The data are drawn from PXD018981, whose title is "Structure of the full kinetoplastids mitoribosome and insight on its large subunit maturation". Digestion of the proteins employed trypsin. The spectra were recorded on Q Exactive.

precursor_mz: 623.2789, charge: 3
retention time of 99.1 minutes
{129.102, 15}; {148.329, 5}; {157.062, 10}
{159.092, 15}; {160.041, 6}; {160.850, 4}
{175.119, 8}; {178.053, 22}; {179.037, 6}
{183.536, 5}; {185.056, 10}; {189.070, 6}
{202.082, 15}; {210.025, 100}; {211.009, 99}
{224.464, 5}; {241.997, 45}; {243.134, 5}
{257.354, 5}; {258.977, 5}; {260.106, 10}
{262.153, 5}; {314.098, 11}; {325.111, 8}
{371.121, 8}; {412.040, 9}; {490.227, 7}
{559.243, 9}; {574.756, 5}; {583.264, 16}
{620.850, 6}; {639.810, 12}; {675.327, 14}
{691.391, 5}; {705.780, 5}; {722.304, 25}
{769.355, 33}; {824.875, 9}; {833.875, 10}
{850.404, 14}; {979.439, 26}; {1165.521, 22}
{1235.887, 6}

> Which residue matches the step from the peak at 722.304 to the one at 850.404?
gap=128.100; residue=lysine (K); residue mass=128.095

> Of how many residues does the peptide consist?
15 residues long.

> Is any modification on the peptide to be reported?
Yes, it bears carbamidomethylation on C12.

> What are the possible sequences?
SNEGMALWEKYC(cam)HSR - 99%

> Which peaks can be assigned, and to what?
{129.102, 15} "unassigned"; {148.329, 5} "unassigned"; {157.062, 10} "unassigned"
{159.092, 15} "imm W"; {160.041, 6} "unassigned"; {160.850, 4} "unassigned"
{175.119, 8} "y1"; {178.053, 22} "unassigned"; {179.037, 6} "unassigned"
{183.536, 5} "unassigned"; {185.056, 10} "b2-NH3"; {189.070, 6} "int GM"
{202.082, 15} "b2"; {210.025, 100} "unassigned"; {211.009, 99} "unassigned"
{224.464, 5} "unassigned"; {241.997, 45} "unassigned"; {243.134, 5} "unassigned"
{257.354, 5} "unassigned"; {258.977, 5} "unassigned"; {260.106, 10} "int GMA"
{262.153, 5} "y2"; {314.098, 11} "b3-NH3"; {325.111, 8} "unassigned"
{371.121, 8} "b4-NH3"; {412.040, 9} "unassigned"; {490.227, 7} "y7++"
{559.243, 9} "y4"; {574.756, 5} "y8-NH3++"; {583.264, 16} "y8++"
{620.850, 6} "unassigned"; {639.810, 12} "y9++"; {675.327, 14} "y10++"
{691.391, 5} "unassigned"; {705.780, 5} "unassigned"; {722.304, 25} "y5"
{769.355, 33} "y12++"; {824.875, 9} "y13-H2O++"; {833.875, 10} "y13++"
{850.404, 14} "y6"; {979.439, 26} "y7"; {1165.521, 22} "y8"
{1235.887, 6} "unassigned"